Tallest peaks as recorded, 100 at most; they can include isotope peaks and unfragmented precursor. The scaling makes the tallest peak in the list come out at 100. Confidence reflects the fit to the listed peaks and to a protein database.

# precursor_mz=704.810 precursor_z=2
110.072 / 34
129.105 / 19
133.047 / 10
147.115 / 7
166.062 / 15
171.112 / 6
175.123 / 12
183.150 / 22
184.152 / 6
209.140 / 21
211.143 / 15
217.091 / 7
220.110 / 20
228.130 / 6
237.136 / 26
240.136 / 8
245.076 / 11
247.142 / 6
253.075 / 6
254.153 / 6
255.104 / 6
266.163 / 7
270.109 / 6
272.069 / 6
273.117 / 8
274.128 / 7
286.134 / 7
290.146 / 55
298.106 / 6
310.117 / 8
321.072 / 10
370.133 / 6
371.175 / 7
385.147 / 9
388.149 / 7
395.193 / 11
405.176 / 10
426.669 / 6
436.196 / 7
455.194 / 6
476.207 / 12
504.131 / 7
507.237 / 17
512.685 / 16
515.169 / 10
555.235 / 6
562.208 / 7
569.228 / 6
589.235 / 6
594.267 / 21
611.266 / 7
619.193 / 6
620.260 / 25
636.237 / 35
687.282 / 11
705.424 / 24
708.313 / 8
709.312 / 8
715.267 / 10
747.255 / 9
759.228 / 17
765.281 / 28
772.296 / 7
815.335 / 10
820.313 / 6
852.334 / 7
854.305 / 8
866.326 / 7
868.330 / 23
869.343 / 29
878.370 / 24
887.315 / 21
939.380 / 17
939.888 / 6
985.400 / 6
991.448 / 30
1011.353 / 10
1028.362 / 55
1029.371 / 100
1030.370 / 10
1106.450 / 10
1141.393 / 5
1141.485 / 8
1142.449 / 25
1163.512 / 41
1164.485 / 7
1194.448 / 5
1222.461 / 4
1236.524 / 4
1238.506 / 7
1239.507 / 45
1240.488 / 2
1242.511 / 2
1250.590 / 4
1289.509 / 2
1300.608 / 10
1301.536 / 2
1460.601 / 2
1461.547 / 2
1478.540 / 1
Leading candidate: AVPIC(cam)C(cam)NSATC(cam)R [0.90]
Modified residues: carbamidomethylation on C5, carbamidomethylation on C6 and carbamidomethylation on C11
Elemental formula: C54H93N19O19S3
Calculated mass: 1407.6057 Da
Explained intensity: 12%
Bonds covered: 7 of 11
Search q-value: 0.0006
Observed mass: 1407.605 Da
Order not shown by the fragments: A1-V2, P3-I4, T10-R12
Fragment matches:
- y3, 436.20
- y4, 507.24
- y5, 594.27
- y6, 708.31
- y7, 868.33
- y8, 1028.36
- y10, 1238.51
- b2, 171.11
- y8-NH3, 1011.35

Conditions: The sample analysed here came from Oryctolagus cuniculus. The study asks whether 18 generations of selection for daily weight gain in a paternal rabbit line changed semen traits, the seminal plasma and sperm proteome, and fertility, by comparing two groups re-derived from vitrified embryos. These runs form a spectral library: a pool of seminal plasma from both groups, split into gel slices and run in data-dependent mode to support later SWATH quantification. Experimental condition: strain: paternal line R; material: seminal plasma; extract: 1D SDS-PAGE gel slices, in-gel trypsin digest. The digesting enzyme was trypsin. The experiment used TripleTOF 5600 as its mass spectrometer.